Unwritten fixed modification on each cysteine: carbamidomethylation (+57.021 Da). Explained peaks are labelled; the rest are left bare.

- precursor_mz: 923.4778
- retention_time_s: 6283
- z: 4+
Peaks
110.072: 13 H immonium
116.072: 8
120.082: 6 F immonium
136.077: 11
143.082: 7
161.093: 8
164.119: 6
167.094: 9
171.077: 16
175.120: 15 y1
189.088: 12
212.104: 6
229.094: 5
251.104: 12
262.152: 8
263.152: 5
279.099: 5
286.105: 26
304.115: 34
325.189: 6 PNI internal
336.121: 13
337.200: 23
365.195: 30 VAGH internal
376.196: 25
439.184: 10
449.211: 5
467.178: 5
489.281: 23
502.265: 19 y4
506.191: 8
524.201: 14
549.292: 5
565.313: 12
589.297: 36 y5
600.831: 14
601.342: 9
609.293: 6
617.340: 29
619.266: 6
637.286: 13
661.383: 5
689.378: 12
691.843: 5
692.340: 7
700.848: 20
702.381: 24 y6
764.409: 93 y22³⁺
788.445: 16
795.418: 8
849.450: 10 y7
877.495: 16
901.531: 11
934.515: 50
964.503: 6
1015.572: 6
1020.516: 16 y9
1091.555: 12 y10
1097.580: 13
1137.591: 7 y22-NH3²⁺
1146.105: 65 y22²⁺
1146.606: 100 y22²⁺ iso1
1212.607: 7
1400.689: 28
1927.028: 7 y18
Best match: [Acetyl]-DMVQNTVSELIKVAGHPNIVINNAAGNFISPTER (0.90)
Precursor mass error: -0.4 ppm
Bond coverage: 9 of 33
Source protein: 2,4-dienoyl-CoA reductase [(3E)-enoyl-CoA-producing], mitochondrial (DECR1, Q16698)
Protein positions: 122-155
Organism: Homo sapiens
Order taken from the database: D1-K12, V13-H16, P17-A24, G26-N27, P31-E33

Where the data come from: This sample is of Homo sapiens origin. Recorded for this sample: method: Q Exactive, LC-MS/MS. Fragmentation was done with HCD.